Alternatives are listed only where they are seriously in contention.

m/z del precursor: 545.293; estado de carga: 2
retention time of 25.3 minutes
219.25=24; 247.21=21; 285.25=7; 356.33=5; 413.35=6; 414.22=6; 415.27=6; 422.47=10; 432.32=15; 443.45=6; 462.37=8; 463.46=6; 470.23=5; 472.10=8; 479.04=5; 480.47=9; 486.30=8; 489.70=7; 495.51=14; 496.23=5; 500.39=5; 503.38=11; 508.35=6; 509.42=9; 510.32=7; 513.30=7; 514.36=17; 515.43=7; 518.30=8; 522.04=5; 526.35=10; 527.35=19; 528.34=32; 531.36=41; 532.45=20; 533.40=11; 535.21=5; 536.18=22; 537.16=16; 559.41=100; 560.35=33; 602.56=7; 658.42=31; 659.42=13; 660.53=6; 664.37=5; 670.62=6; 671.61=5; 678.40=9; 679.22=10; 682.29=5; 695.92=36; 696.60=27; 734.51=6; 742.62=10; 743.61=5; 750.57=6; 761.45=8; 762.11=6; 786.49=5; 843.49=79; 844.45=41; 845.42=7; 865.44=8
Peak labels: 462.37 [y3] | 559.41 [y4] | 658.42 [y5] | 786.49 [y6] | 843.49 [y7] | 422.47 [y7++] | 472.10 [y8++] | 247.21 [b2] | 432.32 [b4] | 531.36 [b5] | 414.22 [b4-H2O] | 513.30 [b5-H2O] | 514.36 [b5-NH3] | 219.25 [a2] | 503.38 [a5] | 536.18 [prec-H2O++] | 515.43 [b5-NH3 M+1] | 560.35 [y4 M+1] | 659.42 [y5 M+1] | 844.45 [y7 M+1]
Assignment: FVGQVPRTW, probability 99%
PTMs: none | Theoretical neutral mass: 1088.5767 Da | Bonds covered: 6 of 8 | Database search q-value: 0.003 | Protein's organism: Homo sapiens | Neutral mass: 1088.571 Da | Specificity: one end was not made by the enzyme | Order not shown by the fragments: R7-W9

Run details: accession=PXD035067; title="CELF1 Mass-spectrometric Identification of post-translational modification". The biological material was derived from Homo sapiens. The proteins were cleaved with chymotrypsin. Fragmentation by CID; spectra measured on Orbitrap Fusion Lumos. Low-resolution MS/MS; allow 0.5 m/z on fragment masses.